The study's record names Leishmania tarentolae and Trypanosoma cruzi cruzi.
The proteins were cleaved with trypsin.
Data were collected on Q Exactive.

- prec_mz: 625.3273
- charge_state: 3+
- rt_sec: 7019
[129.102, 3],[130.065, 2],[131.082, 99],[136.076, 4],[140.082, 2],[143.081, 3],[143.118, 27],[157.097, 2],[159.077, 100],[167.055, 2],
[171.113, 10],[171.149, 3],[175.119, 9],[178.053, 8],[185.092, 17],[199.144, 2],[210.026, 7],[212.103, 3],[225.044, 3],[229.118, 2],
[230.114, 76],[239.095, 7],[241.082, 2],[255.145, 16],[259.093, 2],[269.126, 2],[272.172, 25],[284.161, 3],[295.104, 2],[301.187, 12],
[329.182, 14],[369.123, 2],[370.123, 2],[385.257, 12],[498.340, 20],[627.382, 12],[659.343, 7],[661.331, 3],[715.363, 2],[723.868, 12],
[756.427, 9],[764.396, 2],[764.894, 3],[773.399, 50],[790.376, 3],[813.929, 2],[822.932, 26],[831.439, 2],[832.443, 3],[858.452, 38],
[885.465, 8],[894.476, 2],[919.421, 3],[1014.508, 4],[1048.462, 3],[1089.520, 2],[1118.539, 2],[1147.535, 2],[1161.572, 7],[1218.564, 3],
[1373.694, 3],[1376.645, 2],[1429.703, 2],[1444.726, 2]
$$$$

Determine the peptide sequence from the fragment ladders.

At charge 3+, a precursor m/z of 625.3273 gives a neutral mass of 1872.960 Da.

From a start of water plus a proton (19.018), the y ions read from the C-terminal end:
y1 175.119: +156.101 = R
y2 272.172: +97.053 = P
y3 385.257: +113.085 = L/I
y4 498.340: +113.083 = L/I
y5 627.382: +129.042 = E
y6 756.427: +129.045 = E
y7 885.465: +129.038 = E
y8 1014.508: +129.043 = E
y9 1161.572: +147.064 = F
The gap from the last y ion to the whole peptide (MH+) is 712.40, which corresponds to unidentified residues

Series: b; read from: N-terminus; start: a proton (1.007):
b2 159.077: +158.070 = possibly A + S, or G + T
b3 230.114: +71.037 = A
b4 329.182: +99.068 = V
b(n) 1118.539: +789.357 = unidentified residues

Joining the ladders at b 329.182 and y 1161.572: 384.22 = unidentified residues

Combined: {158.070}AV{384.22}FEEEELLPR. These steps give only the mass of each gap. Read L as L or I.

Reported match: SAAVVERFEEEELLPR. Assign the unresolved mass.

SA weighs 158.069, for the gap of 158.070.
VER weighs 384.212, for the gap of 384.22.
The peptide's calculated mass is 1872.958 Da.

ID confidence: 99%
Marked peaks: 159.08 b(2), 131.08 a(2), 230.11 b(3), 773.40 y(12)²⁺, 858.45 y(14)²⁺, 143.12 internal AV-CO, 822.93 y(13)²⁺, 272.17 y(2), 498.34 y(4), 255.15 y(2)-NH3, 329.18 b(4), 385.26 y(3), 723.87 y(11)²⁺, 627.38 y(5), 301.19 a(4), 171.11 internal AV, 175.12 y(1), 756.43 y(6), 885.47 y(7), 1161.57 y(9), 659.34 y(10)²⁺, 1014.51 y(8), 764.89 y(12)-H2O²⁺ isotope, 212.10 b(3)-H2O, 143.08 internal AA, 171.15 internal VV-CO, 199.14 internal VV, 259.09 internal EE, 1376.65 b(12), 764.40 y(12)-H2O²⁺, 813.93 y(13)-H2O²⁺, 241.08 internal EE-H2O, 229.12 internal VE, 1118.54 b(10), 1429.70 y(11)-NH3